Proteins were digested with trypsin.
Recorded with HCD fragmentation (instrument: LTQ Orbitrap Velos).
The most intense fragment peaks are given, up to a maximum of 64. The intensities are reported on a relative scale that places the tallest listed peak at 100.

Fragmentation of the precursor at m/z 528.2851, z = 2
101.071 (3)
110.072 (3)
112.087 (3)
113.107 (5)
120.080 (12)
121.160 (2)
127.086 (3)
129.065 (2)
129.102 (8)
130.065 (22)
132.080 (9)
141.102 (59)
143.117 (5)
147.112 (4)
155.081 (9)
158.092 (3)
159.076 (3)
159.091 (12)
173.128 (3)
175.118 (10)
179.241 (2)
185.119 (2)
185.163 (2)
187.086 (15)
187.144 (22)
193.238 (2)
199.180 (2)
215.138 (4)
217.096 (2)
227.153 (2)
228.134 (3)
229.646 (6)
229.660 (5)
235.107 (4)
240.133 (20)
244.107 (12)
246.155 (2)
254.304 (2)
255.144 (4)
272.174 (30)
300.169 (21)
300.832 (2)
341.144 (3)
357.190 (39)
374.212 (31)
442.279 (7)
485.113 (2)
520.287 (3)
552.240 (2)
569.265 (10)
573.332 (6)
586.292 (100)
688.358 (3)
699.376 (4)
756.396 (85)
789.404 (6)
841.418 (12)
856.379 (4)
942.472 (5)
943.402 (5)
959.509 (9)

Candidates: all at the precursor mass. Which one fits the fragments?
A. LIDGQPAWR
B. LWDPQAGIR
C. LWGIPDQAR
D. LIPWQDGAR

LWGIPDQAR, choice C. b and y ions with a match: 2 for A, 4 for B, 9 for C and 3 for D.

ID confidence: 99%
Peak annotations:
y5	586.29
y7	756.40
b3	357.19
y3	374.21
a2	272.17
b2	300.17
internal-WG	244.11
W immonium	159.09
y5-NH3	569.27
y1	175.12
y8	942.47
y6	699.38
internal-PDQ	341.14
Q immonium	101.07
y1-NH3	158.09
R-NH3 immonium	112.09
y2	246.16